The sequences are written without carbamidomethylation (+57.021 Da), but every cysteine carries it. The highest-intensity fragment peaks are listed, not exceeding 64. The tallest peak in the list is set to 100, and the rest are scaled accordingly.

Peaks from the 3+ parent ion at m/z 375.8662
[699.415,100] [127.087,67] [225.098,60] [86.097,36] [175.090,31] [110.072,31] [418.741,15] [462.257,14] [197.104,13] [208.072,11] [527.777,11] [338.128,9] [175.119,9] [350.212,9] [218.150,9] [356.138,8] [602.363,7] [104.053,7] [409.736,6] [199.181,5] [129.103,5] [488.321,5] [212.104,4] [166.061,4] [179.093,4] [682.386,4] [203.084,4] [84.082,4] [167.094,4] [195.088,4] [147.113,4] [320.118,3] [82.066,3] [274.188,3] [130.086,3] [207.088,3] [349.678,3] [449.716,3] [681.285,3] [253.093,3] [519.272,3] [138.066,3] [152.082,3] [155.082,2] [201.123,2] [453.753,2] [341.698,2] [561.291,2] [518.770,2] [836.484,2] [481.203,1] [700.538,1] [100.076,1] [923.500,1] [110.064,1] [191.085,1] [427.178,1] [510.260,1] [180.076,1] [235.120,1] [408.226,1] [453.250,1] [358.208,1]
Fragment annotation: [(175.119, "y1 +R"), (274.188, "y2 +V"), (488.321, "y4 +IT"), (602.363, "y5 +N"), (699.415, "y6 +P"), (350.212, "y6^2+"), (418.741, "y7^2+ +H"), (923.500, "y8 +S"), (462.257, "y8^2+"), (527.777, "y9^2+ +M"), (203.084, "b2 +AM"), (427.178, "b4 +SH"), (358.208, "y3-17"), (682.386, "y6-17"), (341.698, "y6-17^2+"), (409.736, "y7-18^2+"), (453.250, "y8-18^2+"), (518.770, "y9-18^2+"), (175.090, "a2"), (197.104, "internal SH-28"), (201.123, "internal TV"), (207.088, "internal SH-18"), (212.104, "internal PN"), (225.098, "internal SH"), (235.120, "internal HP"), (338.128, "internal MSH-18"), (356.138, "internal MSH"), (86.097, "imm L/I"), (104.053, "imm M"), (110.072, "imm H")]
Rank 1: AMSHPNITVR (99%)
Formula: C47H80N16O14S | Theoretical neutral mass: 1124.5761 Da | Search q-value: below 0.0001 | Protein's organism: Photorhabdus laumondii | Order not shown by the fragments: I7-T8

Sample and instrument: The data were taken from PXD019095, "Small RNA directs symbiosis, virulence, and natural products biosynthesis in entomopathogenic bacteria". Organism(s): Photorhabdus laumondii. Digested with trypsin. MS/MS acquired on Q Exactive.